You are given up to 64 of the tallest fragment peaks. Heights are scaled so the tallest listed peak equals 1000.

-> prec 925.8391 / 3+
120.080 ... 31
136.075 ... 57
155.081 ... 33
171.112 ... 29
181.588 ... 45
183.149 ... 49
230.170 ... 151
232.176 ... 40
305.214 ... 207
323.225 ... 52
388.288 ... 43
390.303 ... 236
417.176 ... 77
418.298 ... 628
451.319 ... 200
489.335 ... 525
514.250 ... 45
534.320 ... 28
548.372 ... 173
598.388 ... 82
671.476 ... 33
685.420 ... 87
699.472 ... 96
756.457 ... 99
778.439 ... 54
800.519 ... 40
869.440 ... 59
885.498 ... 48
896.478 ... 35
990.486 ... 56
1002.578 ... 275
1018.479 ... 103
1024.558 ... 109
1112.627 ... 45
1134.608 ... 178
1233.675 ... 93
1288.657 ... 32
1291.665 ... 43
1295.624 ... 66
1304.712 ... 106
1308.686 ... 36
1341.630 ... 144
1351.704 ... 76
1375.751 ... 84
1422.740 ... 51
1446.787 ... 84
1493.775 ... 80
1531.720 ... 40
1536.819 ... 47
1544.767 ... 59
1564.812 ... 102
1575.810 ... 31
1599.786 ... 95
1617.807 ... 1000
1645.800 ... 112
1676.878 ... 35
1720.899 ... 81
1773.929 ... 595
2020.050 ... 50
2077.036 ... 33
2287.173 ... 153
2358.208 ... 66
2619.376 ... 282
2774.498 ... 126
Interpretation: (tmtpro)-LAPITSDPTEAAAVGAVEASFK(tmtpro), carrying a sodium ion in place of a proton (+21.982 Da) at an undetermined site [0.90]
Protein match: Pyruvate kinase PKM (Pkm, P52480)
Position in protein: 401-422
Organism: Mus musculus
Fragment matches: 120.080 F immonium, 171.112 int AV, 305.214 cleaved tag, 390.303 a1, 418.298 b1, 451.319 y1, 489.335 b2, 514.250 int PITSD, 598.388 y2, 671.476 a4, 685.420 y3, 699.472 b4, 756.457 y4, 800.519 b5, 885.498 y5, 1002.578 b7, 1112.627 y8, 1351.704 b10, 1422.740 b11, 1493.775 b12, 1536.819 a13, 1564.812 b13, 1676.878 y14, 1720.899 b15, 1773.929 y15, 2020.050 b18, 2077.036 y18, 2287.173 y20, 2358.208 y21

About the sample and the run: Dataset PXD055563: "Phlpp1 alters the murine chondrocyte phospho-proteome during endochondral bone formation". Derived from Mus musculus. Recorded for this sample: material: chondrocytes; extract: total protein (unenriched); fraction: 06. Protein digestion was performed with trypsin. Acquisition was done on Orbitrap Fusion Lumos.